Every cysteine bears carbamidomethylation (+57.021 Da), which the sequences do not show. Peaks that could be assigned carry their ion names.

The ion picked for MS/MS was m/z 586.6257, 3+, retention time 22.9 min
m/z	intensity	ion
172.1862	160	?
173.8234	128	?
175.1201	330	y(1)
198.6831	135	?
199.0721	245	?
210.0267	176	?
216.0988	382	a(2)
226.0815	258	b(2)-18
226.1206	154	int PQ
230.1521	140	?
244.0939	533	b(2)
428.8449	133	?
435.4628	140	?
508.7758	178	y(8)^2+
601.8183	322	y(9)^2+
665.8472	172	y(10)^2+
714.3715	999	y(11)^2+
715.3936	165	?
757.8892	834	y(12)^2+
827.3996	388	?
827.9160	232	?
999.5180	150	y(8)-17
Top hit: NESPQWVEETNIRR
Estimated confidence: fairly high
Chemical formula: C74H116N24O26 | Calculated mass: 1756.8493 Da | Mass error: +3.4 ppm | Share of listed intensity explained: 68% | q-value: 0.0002

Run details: Sample details: organism: Plasmodium falciparum; strain: NF54; extract: streptavidin pull-down of biotinylated proteins; method: nanoLC-MS/MS Orbitrap Exploris 480 DDA positive mode. The digesting enzyme was trypsin. Acquired with HCD fragmentation.